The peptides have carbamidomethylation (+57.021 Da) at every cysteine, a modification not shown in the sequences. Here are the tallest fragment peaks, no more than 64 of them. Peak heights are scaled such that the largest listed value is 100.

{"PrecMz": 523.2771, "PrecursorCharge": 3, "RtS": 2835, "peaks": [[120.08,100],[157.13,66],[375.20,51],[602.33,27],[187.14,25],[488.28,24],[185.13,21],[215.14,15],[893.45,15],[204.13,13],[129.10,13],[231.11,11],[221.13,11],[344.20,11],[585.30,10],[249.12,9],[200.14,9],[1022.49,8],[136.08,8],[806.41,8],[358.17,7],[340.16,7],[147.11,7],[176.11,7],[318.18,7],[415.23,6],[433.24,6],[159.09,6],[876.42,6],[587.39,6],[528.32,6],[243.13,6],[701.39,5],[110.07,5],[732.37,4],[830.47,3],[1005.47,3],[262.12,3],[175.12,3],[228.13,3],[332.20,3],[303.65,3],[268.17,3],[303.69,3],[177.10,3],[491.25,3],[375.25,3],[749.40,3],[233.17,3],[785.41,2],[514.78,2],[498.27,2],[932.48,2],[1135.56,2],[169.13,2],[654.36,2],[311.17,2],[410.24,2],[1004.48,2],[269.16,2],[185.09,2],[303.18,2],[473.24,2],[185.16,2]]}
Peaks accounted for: [(120.08, "immonium F"), (157.13, "a2"), (375.20, "y4"), (602.33, "y6"), (187.14, "int(TL-28)"), (488.28, "y5"), (185.13, "b2"), (215.14, "int(TL)"), (893.45, "y9"), (204.13, "y2"), (129.10, "y1-18"), (231.11, "int(FT-18)"), (221.13, "int(FT-28)"), (585.30, "y6-17"), (249.12, "int(FT)"), (200.14, "int(NI-28)"), (1022.49, "y10"), (806.41, "y8"), (358.17, "y4-17"), (147.11, "y1"), (318.18, "y3"), (415.23, "b4-18"), (433.24, "b4"), (876.42, "y9-17"), (528.32, "b5-18"), (243.13, "int(LE)"), (732.37, "y7-17"), (1005.47, "y10-17"), (262.12, "int(FN)"), (228.13, "int(NI)"), (332.20, "b3"), (491.25, "int(FTLE)"), (749.40, "y7"), (1135.56, "y11"), (1004.48, "y10-18")]
Candidate: AIFTLESGFNIGNGK
Confidence: 99%
PTMs: none
Theoretical neutral mass: 1566.8042 Da
Share of listed intensity explained: 83%
Order taken from the database: A1-I2

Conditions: Source organism: Burkholderia sp. H5.7(2011). Sample conditions: strain: SRS-46; genome: SAMN08567954; material: cells; treatment: untreated (no uranium); dose: 0 µM uranium; time: 1 day; medium: 4 M medium with 0.04% yeast extract. Peptides were produced with trypsin as the protease. Spectra were acquired on Q Exactive.